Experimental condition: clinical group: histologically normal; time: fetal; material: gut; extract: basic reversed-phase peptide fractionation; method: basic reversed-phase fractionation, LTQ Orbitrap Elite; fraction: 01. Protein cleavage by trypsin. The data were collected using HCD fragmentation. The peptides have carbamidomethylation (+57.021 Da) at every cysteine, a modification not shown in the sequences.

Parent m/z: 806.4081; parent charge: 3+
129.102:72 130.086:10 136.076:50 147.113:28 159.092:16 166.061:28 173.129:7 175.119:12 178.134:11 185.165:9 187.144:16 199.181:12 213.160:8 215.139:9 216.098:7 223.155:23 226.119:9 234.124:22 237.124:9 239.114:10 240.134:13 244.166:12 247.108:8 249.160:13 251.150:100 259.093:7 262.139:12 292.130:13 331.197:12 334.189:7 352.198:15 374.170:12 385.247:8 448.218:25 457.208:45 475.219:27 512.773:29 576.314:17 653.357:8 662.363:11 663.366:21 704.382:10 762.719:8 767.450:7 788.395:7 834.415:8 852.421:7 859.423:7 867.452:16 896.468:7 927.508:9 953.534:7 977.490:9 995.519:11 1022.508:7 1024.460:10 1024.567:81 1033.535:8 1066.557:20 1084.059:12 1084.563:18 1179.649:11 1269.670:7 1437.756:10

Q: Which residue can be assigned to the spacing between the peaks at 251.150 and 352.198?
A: The interval measures 101.048 and matches threonine (T), residue mass 101.048.

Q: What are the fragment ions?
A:
y1	147.113
y2	262.139
y3	448.218
y4	576.314
b2	251.150
b3	352.198
y1-H2O	129.102
y1-NH3	130.086
y3-NH3^2	216.098
y7-H2O	977.490
b3-H2O	334.189
a2	223.155
immonium Y	136.076
immonium W	159.092

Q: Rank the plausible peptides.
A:
* LHTLEEEKEELAQYQKWDK [very high, 99%]

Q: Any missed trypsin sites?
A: The number of missed sites is 2: after K8 and K16.

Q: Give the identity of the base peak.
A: The ion observed at m/z 251.150 is b2. It represents the first 2 residues (LH), charge 1+.

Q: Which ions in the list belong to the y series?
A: y1, y2, y3 and y4.